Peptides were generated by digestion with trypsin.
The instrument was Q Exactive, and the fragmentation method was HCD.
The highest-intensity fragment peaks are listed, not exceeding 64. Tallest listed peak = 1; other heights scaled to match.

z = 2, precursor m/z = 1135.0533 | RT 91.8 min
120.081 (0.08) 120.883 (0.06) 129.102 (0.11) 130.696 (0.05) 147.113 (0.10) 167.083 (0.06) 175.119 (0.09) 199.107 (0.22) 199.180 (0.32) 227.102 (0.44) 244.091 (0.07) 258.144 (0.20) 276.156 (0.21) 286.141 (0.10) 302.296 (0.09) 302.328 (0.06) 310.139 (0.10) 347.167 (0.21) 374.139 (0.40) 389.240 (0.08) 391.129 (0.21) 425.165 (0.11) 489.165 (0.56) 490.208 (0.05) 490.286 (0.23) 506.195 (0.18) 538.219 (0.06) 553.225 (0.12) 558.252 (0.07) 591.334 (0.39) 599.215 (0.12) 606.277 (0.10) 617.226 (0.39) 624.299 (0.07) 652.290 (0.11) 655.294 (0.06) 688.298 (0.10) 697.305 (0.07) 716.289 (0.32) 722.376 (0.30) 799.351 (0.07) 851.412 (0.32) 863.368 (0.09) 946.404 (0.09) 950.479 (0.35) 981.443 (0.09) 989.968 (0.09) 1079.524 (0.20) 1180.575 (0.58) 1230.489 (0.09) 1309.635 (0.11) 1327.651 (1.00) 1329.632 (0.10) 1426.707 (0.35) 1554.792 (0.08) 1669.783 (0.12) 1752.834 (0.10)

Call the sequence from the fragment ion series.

For the precursor at m/z 1135.0533 in charge state 2+, the neutral mass is 2268.092 Da.

y series (read from the C-terminus; start 19.018, water plus a proton):
y1 147.113: +128.095 = K
y2 276.156: +129.043 = E
y3 389.240: +113.084 = L/I
y4 490.286: +101.046 = T
y5 591.334: +101.048 = T
y6 722.376: +131.042 = M
y7 851.412: +129.036 = E
y8 950.479: +99.067 = V
y9 1079.524: +129.045 = E
y10 1180.575: +101.051 = T
y11 1327.651: +147.076 = F
y12 1426.707: +99.056 = V
y14 1669.783: +243.076 = possibly D + Q, or E + N
Delta (MH+ - last y): 599.32 = an unresolved gap

That gives [gap 599.32][gap 243.076]VFTEVEMTTLEK; these steps do not settle the rest. Mass does not tell L from I, so L stands for either.

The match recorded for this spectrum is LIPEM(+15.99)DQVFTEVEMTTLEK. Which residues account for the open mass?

LIPEM(+15.99) weighs 599.299, for the gap of 599.32.
DQ weighs 243.086, for the gap of 243.076.
Peptide mass: 2268.091 Da (calculated).

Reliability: 99%
Peak identities: 120.081 -> imm. F, 129.102 -> y1-H2O, 147.113 -> y1, 199.107 -> int PE-CO, 199.180 -> a2, 227.102 -> int PE, 244.091 -> int DQ, 258.144 -> y2-H2O, 276.156 -> y2, 374.139 -> int PEM(+15.99), 389.240 -> y3, 391.129 -> int M(+15.99)DQ, 489.165 -> int PEM(+15.99)D, 490.286 -> y4, 591.334 -> y5, 617.226 -> int PEM(+15.99)DQ, 716.289 -> int PEM(+15.99)DQV, 722.376 -> y6, 851.412 -> y7, 950.479 -> y8, 1079.524 -> y9, 1180.575 -> y10, 1309.635 -> y11-H2O, 1327.651 -> y11, 1426.707 -> y12, 1554.792 -> y13, 1669.783 -> y14, 1752.834 -> y15-CH4SO